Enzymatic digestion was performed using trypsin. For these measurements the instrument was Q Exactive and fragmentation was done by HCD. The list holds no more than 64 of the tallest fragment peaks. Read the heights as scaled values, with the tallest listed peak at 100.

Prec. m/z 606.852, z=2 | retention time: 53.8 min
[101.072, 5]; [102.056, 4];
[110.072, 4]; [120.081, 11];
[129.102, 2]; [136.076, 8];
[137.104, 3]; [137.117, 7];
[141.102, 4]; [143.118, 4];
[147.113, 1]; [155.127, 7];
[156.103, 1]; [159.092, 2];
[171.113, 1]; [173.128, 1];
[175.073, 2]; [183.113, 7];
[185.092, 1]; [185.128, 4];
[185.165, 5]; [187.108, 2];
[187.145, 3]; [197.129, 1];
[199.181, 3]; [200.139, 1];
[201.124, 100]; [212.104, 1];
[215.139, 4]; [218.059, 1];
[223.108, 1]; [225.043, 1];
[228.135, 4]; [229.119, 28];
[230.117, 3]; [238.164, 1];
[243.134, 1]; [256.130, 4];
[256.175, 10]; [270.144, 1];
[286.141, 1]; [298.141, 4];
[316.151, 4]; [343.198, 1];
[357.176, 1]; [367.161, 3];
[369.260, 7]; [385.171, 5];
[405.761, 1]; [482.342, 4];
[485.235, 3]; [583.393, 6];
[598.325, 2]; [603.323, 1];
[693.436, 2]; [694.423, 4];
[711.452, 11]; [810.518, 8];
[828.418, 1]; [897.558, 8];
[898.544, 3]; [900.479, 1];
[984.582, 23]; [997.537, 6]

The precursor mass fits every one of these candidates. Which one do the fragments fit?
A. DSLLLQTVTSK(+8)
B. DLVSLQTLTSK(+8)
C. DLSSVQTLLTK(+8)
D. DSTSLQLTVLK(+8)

C; DLSSVQTLLTK(+8).

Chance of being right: 0.99
Identified fragments: 101.07 [imm Q] | 137.12 [y1-H2O] | 155.13 [y1] | 175.07 [internal-SS] | 187.11 [internal-SV] | 187.15 [internal-TL-CO] | 197.13 [internal-TL-H2O] | 200.14 [internal-VQ-CO] | 201.12 [a2] | 215.14 [internal-TL] | 228.14 [internal-VQ] | 229.12 [b2] | 238.16 [y2-H2O] | 256.18 [y2] | 298.14 [b3-H2O] | 316.15 [b3] | 343.20 [internal-QTL] | 369.26 [y3] | 385.17 [b4-H2O] | 405.76 [y7++] | 482.34 [y4] | 583.39 [y5] | 693.44 [y6-H2O] | 694.42 [y6-NH3] | 711.45 [y6] | 810.52 [y7] | 897.56 [y8] | 984.58 [y9]